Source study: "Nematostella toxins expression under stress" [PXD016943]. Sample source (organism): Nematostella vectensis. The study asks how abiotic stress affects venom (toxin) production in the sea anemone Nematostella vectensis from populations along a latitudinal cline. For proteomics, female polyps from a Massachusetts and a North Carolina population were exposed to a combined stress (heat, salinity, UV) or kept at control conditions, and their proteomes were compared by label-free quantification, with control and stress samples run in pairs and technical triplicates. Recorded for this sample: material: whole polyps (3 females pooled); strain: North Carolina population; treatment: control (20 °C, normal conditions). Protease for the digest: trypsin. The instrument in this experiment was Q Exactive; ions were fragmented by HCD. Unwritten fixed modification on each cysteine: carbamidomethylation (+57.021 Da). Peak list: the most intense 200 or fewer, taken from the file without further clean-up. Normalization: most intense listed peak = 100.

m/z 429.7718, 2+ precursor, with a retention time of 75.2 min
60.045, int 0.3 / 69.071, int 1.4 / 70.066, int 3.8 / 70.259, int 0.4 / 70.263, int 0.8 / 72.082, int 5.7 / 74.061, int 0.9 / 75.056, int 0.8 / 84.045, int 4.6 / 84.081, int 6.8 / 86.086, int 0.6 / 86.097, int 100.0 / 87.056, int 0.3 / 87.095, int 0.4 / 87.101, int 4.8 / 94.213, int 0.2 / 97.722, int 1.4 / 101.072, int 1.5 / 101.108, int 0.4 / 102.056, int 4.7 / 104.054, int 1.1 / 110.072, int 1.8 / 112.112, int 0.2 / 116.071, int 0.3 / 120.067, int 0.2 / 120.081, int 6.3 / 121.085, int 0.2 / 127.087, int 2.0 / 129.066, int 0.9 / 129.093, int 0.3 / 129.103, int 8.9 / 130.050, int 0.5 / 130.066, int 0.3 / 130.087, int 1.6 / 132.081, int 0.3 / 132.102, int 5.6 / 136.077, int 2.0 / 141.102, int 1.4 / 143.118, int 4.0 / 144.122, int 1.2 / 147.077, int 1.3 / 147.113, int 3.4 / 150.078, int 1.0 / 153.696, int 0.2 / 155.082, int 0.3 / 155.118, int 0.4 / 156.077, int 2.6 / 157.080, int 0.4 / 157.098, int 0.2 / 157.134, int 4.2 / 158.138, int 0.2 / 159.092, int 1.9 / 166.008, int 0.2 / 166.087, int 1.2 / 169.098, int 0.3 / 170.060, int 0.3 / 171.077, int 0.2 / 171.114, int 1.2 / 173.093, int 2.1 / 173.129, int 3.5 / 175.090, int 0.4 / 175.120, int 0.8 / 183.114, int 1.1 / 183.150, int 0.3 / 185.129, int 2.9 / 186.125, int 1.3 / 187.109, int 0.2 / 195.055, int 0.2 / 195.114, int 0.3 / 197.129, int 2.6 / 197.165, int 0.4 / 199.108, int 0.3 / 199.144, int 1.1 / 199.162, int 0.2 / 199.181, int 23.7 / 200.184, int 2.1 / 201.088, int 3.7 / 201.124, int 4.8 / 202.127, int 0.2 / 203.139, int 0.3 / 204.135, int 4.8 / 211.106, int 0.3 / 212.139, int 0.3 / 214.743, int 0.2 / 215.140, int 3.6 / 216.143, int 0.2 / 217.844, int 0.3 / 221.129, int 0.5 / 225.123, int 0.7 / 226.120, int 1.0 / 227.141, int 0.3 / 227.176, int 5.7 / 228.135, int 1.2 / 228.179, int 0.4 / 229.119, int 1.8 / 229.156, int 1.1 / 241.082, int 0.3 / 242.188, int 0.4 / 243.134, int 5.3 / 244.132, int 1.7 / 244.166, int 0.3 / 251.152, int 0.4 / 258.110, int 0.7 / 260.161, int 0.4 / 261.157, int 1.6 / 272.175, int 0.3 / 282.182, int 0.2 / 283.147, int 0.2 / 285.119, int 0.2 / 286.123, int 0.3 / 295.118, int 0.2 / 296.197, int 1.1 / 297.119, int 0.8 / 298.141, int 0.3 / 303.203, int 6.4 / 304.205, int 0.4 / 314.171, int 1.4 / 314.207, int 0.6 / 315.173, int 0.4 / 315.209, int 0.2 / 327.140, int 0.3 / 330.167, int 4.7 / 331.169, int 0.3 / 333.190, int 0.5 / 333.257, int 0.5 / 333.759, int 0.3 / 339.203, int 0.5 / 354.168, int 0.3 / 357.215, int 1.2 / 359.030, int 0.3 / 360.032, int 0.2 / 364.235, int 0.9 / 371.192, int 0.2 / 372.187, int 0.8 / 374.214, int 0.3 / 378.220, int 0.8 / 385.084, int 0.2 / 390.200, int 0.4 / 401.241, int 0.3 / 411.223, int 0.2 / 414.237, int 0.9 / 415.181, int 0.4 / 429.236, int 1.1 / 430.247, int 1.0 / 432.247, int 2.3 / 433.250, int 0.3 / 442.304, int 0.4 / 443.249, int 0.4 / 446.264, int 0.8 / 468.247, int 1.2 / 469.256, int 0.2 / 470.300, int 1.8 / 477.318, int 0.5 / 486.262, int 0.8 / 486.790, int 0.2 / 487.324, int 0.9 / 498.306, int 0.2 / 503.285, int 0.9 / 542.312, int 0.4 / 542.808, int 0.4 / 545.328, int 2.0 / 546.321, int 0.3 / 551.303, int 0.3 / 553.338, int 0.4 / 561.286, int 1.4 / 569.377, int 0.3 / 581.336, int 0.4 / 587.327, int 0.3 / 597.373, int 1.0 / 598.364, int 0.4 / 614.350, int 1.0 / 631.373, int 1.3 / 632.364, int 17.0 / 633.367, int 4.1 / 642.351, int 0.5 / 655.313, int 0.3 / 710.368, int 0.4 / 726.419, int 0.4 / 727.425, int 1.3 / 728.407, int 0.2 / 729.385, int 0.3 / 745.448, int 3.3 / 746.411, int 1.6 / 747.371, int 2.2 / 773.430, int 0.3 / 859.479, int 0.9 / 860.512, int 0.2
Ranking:
#1 LLSLEVGK (confidence 99%)
Mods: none; Molecular formula: C39H71N9O12; Mass error: +7.9 ppm; Explained intensity: 67%; Backbone bonds with an ion: 7 of 7; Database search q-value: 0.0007; From protein: aldehyde dehydrogenase (NAD(+)) (NEMVEDRAFT_v1g175287, A7SXC6); Position in protein: 135-142; Residues the ladder does not order: none
Fragment ions: immonium S at 60.045, immonium V at 72.082, immonium E-18 at 84.045, immonium K-17 at 84.081, immonium L/I at 86.097, immonium L/I+i at 87.101, immonium K at 101.108, immonium E at 102.056, y1-18 at 129.103, y1-17 at 130.087, y1 at 147.113, VG internal at 157.098, LS-28 internal at 173.129, LS-18 internal at 183.114, y2-18 at 186.125, y2-17 at 187.109, a2 at 199.181, a2+i at 200.184, LS internal at 201.124, LS internal+i at 202.127, y2 at 204.135, LE-28 internal at 215.140, LE-28 internal+i at 216.143, LE-18 internal at 225.123, b2 at 227.176, b2+i at 228.179, EV internal at 229.119, LE internal at 243.134, b3-18 at 296.197, y3 at 303.203, y3+i at 304.205, b3 at 314.207, b3+i at 315.209, SLE internal at 330.167, SLE internal+i at 331.169, y4-18 at 414.237, SLEV internal at 429.236, y4 at 432.247, y4+i at 433.250, LSLE internal at 443.249, y5 at 545.328, y6-18 at 614.350, y6 at 632.364, y6+i at 633.367, y7 at 745.448